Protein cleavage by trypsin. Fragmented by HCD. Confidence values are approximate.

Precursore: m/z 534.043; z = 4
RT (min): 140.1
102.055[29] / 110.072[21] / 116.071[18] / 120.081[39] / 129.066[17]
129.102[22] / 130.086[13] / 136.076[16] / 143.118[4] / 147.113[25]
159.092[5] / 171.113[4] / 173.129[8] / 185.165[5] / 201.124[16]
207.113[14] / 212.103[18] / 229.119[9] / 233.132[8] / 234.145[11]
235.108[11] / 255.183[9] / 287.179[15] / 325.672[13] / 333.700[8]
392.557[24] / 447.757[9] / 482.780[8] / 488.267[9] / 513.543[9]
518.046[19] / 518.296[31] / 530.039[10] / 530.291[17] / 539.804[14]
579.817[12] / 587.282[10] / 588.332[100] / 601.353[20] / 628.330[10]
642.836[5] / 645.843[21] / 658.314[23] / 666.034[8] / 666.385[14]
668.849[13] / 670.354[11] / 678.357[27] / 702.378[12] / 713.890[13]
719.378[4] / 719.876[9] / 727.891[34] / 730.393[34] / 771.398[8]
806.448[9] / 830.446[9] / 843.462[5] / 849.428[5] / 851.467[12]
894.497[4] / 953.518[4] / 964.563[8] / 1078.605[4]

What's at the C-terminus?
The residue is lysine (K).

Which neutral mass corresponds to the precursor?
Multiplying (m/z − 1.00728) by 4 gives a neutral mass of 2132.143 Da.

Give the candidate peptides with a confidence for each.
M(ox)IRALELDPNLYRIGQSK
Probability: 0.99

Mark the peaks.
y1 147.11; y2 234.15; y7 851.47; y8 964.56; y8^2 482.78; y9 1078.61; y9^2 539.80; y10^2 588.33; y10^3 392.56; y11^2 645.84; y12^2 702.38; b4 488.27; b5 601.35; b6 730.39; y1-H2O 129.10; y1-NH3 130.09; y10-NH3^2 579.82; a2 233.13; parent-CH4SO^4 518.05; imm. E 102.06; imm. Y 136.08; parent-CH4SO^4 isotope 518.30